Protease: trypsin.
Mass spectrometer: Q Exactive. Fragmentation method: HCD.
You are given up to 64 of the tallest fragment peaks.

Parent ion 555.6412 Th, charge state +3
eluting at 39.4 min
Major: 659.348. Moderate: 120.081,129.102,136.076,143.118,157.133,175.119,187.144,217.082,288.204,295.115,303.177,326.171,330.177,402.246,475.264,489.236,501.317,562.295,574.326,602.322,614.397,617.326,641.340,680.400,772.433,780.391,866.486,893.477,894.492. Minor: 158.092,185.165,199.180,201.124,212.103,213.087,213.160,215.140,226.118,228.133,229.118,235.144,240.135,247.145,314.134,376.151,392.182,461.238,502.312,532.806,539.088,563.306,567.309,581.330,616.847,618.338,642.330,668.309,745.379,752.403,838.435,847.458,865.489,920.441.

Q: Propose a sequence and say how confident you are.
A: KYPDLYLLPSAQTR [very strong, 99%]

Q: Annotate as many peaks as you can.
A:
ion	m/z
y6	659.348
b6	780.391
y6(2+)	330.177
b7	893.477
y5	562.295
immonium Y	136.076
internal YPDL	489.236
internal PDLYL	602.322
y4	475.264
internal PDL	326.171
y1	175.119
y6-H2O	641.340
y7	772.433
b5	617.326
internal DL-CO	201.124
internal YPD	376.151
internal PD	213.087
a6	752.403
y10(2+)	581.330
y1-NH3	158.092
internal DLY	392.182
internal DL	229.118

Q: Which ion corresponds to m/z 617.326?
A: Ion b5 is the peak at m/z 617.326: the first 5 residues (KYPDL), charge 1+.

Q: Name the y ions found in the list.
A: y1, y4, y5, y6, y7 and y10.

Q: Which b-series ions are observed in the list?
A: b5, b6 and b7.